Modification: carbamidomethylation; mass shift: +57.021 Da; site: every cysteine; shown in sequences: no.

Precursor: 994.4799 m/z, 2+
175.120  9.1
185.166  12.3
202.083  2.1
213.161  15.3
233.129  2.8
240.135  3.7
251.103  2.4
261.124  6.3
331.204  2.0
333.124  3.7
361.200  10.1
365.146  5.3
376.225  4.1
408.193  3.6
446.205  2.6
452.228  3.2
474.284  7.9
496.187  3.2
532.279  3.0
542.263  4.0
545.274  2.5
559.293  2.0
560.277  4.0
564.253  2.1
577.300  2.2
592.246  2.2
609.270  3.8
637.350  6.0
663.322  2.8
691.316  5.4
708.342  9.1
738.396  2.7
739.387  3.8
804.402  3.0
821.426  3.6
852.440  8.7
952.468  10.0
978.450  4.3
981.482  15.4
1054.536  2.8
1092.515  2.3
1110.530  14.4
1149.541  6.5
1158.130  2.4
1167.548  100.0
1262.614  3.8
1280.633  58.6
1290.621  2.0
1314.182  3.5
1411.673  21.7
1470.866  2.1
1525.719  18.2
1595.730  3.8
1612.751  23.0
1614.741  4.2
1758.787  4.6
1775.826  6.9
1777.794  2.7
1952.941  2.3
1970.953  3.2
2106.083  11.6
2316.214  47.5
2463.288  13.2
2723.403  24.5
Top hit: VLYSNMLGEENTYLWR - confident, 99%
Modified residues: none; Elemental formula: C90H134N22O27S; Calculated monoisotopic mass: 1986.9509 Da; Intensity explained: 69%; Backbone bonds with an ion: 14 of 15; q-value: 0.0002; Source protein: Solute carrier family 25 member 3 (SLC25A3, Q00325); Protein's organism: Homo sapiens; Order not fixed by the main ion series: V1-L2
Ions assigned: [(175.120, "y(1)"), (361.200, "y(2)"), (474.284, "y(3)"), (637.350, "y(4)"), (738.396, "y(5)"), (852.440, "y(6)"), (981.482, "y(7)"), (1110.530, "y(8)"), (1167.548, "y(9)"), (1280.633, "y(10)"), (1411.673, "y(11)"), (1525.719, "y(12)"), (1612.751, "y(13)"), (1775.826, "y(14)"), (213.161, "b(2)"), (376.225, "b(3)"), (577.300, "b(5)"), (708.342, "b(6)"), (821.426, "b(7)"), (1092.515, "y(8)-18"), (1149.541, "y(9)-18"), (1262.614, "y(10)-18"), (1595.730, "y(13)-17"), (1758.787, "y(14)-17"), (559.293, "b(5)-18"), (560.277, "b(5)-17"), (691.316, "b(6)-17"), (804.402, "b(7)-17"), (185.166, "a(2)"), (202.083, "internal SN"), (251.103, "internal YS"), (333.124, "internal SNM"), (365.146, "internal YSN"), (496.187, "internal YSNM")]

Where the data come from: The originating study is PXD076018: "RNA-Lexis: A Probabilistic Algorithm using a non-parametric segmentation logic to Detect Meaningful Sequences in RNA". Origin (species): Homo sapiens. Enzyme used for proteolysis: trypsin. Instrument = Orbitrap Exploris 480. Fragment peaks have been charge-reduced to 1+ wherever their charge could be determined.